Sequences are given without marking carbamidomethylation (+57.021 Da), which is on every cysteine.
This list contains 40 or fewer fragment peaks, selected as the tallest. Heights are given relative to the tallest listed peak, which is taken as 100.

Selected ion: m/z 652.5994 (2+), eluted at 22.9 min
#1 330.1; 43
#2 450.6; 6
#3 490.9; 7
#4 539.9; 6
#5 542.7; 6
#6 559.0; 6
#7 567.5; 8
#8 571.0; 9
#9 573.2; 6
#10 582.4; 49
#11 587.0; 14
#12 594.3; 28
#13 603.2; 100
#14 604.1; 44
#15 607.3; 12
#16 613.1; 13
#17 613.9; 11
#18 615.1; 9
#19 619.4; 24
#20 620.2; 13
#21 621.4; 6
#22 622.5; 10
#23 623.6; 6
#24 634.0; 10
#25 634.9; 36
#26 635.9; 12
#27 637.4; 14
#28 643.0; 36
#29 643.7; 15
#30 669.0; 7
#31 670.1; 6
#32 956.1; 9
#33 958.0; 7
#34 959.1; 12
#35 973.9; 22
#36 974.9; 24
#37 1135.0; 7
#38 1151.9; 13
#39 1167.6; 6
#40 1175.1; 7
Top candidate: no reliable match

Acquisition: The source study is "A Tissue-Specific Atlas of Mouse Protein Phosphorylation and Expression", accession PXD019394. The sample under study is from Mus musculus. Part of a tissue atlas of mouse protein expression and phosphorylation across nine tissues. These runs hold brain protein expression profiled by GeLC-MS, with 12 gel slices, and testis phosphoproteome profiled by SCX fractionation and IMAC enrichment, with 12 fractions each injected twice. The sample: run type: fraction series; material: testis; extract: phosphopeptides, SCX-IMAC enrichment; fraction: 6. Protease used: trypsin. Spectra were acquired by CID fragmentation; the instrument was LTQ Orbitrap. MS2 resolution: low (0.5 m/z tolerance).